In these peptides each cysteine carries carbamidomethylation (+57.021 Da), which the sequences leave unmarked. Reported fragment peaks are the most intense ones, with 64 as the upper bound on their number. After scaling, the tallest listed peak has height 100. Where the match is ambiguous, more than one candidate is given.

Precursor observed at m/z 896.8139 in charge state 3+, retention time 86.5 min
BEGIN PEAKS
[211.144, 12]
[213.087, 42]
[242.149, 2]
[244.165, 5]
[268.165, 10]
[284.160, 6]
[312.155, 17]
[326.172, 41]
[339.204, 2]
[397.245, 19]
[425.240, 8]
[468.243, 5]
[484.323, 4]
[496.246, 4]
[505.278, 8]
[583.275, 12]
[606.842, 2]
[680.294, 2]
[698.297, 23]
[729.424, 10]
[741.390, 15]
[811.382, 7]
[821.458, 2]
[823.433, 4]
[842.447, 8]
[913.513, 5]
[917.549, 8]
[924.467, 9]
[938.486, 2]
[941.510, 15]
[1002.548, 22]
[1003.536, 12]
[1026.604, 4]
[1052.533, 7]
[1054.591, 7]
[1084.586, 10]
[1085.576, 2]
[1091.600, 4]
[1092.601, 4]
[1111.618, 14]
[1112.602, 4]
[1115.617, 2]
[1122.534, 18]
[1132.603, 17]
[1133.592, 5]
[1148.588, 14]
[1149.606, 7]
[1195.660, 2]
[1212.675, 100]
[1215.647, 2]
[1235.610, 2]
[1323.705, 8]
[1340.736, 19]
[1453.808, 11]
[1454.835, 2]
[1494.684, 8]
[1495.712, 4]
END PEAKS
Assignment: LPDVPGLAEDDLLQPICLTVREPK
Conf.: 0.90
Intensity explained: 64%
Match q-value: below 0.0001
Precursor neutral mass: 2687.420 Da
Marked peaks:
mz,ion
211.144,b2
213.087,int PD
242.149,int LQ
244.165,y2
268.165,int PGL
312.155,int PDV
326.172,b3
339.204,int LQP
397.245,a4
425.240,b4
468.243,int PGLAE
583.275,int PGLAED
606.842,y10(2+)
729.424,y6
1002.548,y8
1115.617,y9
1122.534,b11
1132.603,y20(2+)
1149.606,b21-H2O(2+)
1195.660,y10-NH3
1212.675,y10
1235.610,b12
1323.705,y11-NH3
1340.736,y11
1453.808,y12

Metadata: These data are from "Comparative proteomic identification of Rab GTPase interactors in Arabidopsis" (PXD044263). The sample material stems from Arabidopsis thaliana. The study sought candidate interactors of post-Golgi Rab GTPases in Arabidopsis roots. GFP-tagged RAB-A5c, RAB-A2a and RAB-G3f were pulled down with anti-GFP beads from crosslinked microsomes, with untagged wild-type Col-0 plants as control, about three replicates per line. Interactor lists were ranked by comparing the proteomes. Sample details: strain: Col-0; material: roots; treatment: naphthyl acetic acid; dose: 5 µM; time: 3 days after treatment (17 days growth); medium: 0.3x Murashige and Skoog, 1% sucrose, liquid; extract: anti-GFP co-immunoprecipitation of crosslinked microsomes. For digestion, trypsin was used. Instrument: Q Exactive.